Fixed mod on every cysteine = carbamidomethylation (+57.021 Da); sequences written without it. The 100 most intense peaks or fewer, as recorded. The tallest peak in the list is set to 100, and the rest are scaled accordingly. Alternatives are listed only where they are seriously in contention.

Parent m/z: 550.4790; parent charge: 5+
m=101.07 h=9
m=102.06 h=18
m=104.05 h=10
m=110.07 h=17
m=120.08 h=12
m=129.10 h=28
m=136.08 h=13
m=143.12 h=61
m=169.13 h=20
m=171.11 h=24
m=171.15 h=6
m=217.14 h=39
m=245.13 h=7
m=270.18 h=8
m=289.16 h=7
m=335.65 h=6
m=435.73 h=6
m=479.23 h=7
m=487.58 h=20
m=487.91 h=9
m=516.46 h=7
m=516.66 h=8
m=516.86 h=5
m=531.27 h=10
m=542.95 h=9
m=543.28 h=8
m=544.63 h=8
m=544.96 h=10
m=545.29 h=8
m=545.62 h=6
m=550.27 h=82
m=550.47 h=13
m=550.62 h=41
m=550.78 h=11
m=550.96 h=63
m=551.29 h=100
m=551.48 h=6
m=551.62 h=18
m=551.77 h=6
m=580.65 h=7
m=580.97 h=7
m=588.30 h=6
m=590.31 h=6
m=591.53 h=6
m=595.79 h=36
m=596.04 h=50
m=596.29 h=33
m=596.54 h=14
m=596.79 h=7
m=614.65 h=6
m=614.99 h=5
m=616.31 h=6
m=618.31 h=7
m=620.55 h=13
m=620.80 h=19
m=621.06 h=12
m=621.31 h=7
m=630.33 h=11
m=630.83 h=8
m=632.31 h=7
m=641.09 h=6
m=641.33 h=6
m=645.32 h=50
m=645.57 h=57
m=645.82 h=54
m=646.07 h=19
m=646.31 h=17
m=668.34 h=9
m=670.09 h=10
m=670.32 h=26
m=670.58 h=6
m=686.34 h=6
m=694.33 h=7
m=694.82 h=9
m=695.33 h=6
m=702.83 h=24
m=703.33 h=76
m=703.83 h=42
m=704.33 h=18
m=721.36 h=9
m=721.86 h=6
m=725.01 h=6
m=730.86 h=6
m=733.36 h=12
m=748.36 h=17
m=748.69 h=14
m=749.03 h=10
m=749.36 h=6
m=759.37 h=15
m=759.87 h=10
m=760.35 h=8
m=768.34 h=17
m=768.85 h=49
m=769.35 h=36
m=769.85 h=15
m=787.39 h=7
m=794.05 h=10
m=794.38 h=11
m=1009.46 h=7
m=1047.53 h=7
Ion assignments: y3 +GGR at 289.16; y6 +GNA at 531.27; y7 +T at 632.31; y8 +T at 733.36; y15²⁺ at 721.36; y17³⁺ +GK at 542.95; y18³⁺ +L at 580.65; y21³⁺ +SDD at 686.34; y23³⁺ +AD at 748.36; y24³⁺ +H at 794.05; y26⁵⁺ +VV at 516.46; b2 +AV at 171.11; b3 +V at 270.18; b10 at 1009.46; b13-H2O²⁺ at 645.32; b13-NH3²⁺ at 645.82; b15-NH3²⁺ at 702.83; a2 at 143.12; immonium E at 102.06; immonium H at 110.07; y26⁵⁺+i at 516.66; y26⁵⁺+2i at 516.86; y17³⁺+i at 543.28; y15²⁺+i at 721.86; y23³⁺+i at 748.69; y23³⁺+2i at 749.03; y23³⁺+3i at 749.36; y24³⁺+i at 794.38
Assignment: AVVVHADSDDLGKGGHELSKTTGNAGGR 0.99
Neutral mass: 2747.359 Da; Order not shown by the fragments: A1-V2, A6-D7, S8-D10, G12-K13, G14-K20, G23-A25, G26-R28

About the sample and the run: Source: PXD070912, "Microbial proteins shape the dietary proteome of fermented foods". Experimental condition: material: tempeh; extract: SDS lysate, S-Trap tryptic peptides. The digest was prepared with trypsin. Run on Orbitrap Exploris 480, fragmented with HCD.